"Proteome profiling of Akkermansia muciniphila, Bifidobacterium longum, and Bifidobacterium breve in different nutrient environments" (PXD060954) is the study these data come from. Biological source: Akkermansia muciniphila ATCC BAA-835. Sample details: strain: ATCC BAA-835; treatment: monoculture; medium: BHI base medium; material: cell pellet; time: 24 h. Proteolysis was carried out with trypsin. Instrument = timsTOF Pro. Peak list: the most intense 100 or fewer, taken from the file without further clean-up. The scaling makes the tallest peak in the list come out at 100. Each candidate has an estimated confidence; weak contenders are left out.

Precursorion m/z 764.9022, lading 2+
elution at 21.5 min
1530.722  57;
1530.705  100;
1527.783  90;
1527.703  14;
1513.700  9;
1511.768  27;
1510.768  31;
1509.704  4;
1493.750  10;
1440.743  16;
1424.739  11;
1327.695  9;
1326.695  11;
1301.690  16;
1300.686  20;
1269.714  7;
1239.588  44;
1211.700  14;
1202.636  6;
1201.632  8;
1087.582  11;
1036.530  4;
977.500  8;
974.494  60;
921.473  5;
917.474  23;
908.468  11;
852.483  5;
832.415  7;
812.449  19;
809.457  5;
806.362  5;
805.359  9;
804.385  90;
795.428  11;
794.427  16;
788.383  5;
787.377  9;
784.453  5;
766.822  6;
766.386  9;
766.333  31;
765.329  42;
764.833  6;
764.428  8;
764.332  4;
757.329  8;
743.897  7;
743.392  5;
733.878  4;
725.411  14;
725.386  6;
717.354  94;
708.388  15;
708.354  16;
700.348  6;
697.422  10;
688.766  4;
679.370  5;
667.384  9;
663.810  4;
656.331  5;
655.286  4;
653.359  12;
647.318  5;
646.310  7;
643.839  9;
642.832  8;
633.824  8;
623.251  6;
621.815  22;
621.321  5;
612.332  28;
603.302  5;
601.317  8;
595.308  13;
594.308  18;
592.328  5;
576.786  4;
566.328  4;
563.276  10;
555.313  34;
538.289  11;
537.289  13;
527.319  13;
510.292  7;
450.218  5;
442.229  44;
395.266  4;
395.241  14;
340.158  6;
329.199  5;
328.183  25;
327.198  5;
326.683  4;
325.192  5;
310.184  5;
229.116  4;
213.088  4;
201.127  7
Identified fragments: 201.127 is a2 | 229.116 is b2 | 328.183 is b3 | 442.229 is b4 | 527.319 is a5 | 555.313 is b5 | 563.276 is y5 | 601.317 is y12²⁺ | 612.332 is b6 | 697.422 is a7 | 708.388 is b7-NH3 | 717.354 is y7 | 725.411 is b7 | 784.453 is a8 | 794.427 is b8-H2O | 795.428 is b8-H2O iso1 | 804.385 is y8 | 812.449 is b8 | 917.474 is y9 | 974.494 is y10 | 1087.582 is y11 | 1201.632 is y12 | 1202.636 is y12 iso1 | 1300.686 is y13 | 1301.690 is y13 iso1
Proposed peptide: DLVNLGLSPGPDFGK 0.99
Elemental formula: C69H109N17O22
Calculated mass: 1527.7933 Da
Share of listed intensity explained: 39%
Bond coverage: 8 of 14
Protein: Polynucleotide adenylyltransferase/metal dependent phosphohydrolase (Amuc_1636, B2UM12)
Taxon: Akkermansia muciniphila
Neutral mass: 1527.790 Da
Residues the ladder does not order: D1-L2, P9-G10, P11-K15